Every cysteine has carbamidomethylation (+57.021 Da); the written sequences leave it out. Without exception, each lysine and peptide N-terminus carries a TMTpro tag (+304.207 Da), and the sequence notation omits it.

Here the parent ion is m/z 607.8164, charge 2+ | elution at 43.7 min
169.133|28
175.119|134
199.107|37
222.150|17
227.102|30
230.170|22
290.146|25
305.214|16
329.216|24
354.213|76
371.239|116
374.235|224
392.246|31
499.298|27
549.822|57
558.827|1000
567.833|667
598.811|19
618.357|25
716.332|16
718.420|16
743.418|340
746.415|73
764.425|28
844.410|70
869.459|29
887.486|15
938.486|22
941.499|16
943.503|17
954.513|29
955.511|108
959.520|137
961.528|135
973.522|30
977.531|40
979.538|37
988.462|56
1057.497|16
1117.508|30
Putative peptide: S[+79.9663]PFQPVR - very strong, 98%
Mods: phosphorylation on S1; Precursor error: +0.1 ppm; Cleavages seen: 4 of 6; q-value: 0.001; Measured neutral mass: 1213.618 Da; Residues the ladder does not order: P2-F3, P5-V6
Labelled peaks:
y1 175.12
y3 371.24
y4 499.30
y6 743.42
b3 716.33
y3-NH3 354.21
b3-H3PO4 618.36
b4-H3PO4 746.42
p-H3PO4(2+) 558.83
p-H2O(2+) 598.81
intact tag 305.21

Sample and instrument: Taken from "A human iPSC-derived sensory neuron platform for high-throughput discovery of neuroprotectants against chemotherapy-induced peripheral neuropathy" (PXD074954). organism=Homo sapiens. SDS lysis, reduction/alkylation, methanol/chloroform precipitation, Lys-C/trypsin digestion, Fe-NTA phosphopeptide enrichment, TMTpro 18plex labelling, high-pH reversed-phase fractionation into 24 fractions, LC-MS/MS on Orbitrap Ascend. Sample details: run type: fraction series; extract: Fe-NTA phosphopeptide enrichment; fraction: 18. Proteins were subjected to digestion with trypsin. The spectra come from Orbitrap Ascend, and fragmentation was by HCD.